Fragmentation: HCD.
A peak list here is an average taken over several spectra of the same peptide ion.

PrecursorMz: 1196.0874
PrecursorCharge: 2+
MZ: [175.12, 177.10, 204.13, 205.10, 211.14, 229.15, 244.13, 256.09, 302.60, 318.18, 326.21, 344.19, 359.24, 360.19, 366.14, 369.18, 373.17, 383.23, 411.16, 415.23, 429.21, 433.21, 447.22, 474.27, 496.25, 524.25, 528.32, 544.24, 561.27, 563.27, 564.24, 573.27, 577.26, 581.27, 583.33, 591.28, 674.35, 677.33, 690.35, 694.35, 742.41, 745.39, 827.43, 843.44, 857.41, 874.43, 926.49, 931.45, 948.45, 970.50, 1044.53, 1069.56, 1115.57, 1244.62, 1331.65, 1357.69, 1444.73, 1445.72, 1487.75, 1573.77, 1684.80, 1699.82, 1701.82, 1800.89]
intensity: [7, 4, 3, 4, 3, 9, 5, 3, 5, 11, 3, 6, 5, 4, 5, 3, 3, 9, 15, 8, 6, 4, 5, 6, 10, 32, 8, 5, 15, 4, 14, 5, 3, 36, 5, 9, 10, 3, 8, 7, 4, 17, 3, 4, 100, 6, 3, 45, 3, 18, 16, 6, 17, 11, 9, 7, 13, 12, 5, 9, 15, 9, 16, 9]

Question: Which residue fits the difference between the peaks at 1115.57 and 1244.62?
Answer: Peak-to-peak difference 129.05; matches glutamate (E), residue mass 129.04.

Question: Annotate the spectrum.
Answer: a2 at 177.10 | y2 at 204.13 | b2 at 205.10 | b3 at 318.18 | internal-DSAV at 373.17 | y4-H2O at 429.21 | b4 at 433.21 | y4 at 447.22 | y5-NH3 at 544.24 | y5 at 561.27 | b6-H2O at 573.27 | b6 at 591.28 | y6 at 674.35 | b7 at 690.35 | y7 at 745.39 | y8-NH3 at 857.41 | y8 at 874.43 | y9 at 931.45 | y10 at 1044.53 | y11 at 1115.57 | y12 at 1244.62 | y13 at 1357.69 | y14 at 1444.73 | y14 iso1 at 1445.72 | y15 at 1573.77 | y16-NH3 at 1684.80 | b17-H2O at 1699.82 | y16 at 1701.82 | y17 at 1800.89

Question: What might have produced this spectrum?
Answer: GFIDSAVQESLEAIGEALNENGK
Chance of being right: 0.99
Close rivals: none close

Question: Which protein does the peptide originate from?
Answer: Ribosomal protein uS12 methylthiotransferase RimO (rimO, P0AEI4), residues 54 to 76.

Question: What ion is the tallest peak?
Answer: m/z 857.41 is y8-NH3: the last 8 residues (EALNENGK), charge 1+ after loss of ammonia.

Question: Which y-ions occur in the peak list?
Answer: y2, y4, y5, y6, y7, y8, y9, y10, y11, y12, y13, y14, y15, y16 and y17.

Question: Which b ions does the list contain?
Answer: b2, b3, b4, b6 and b7.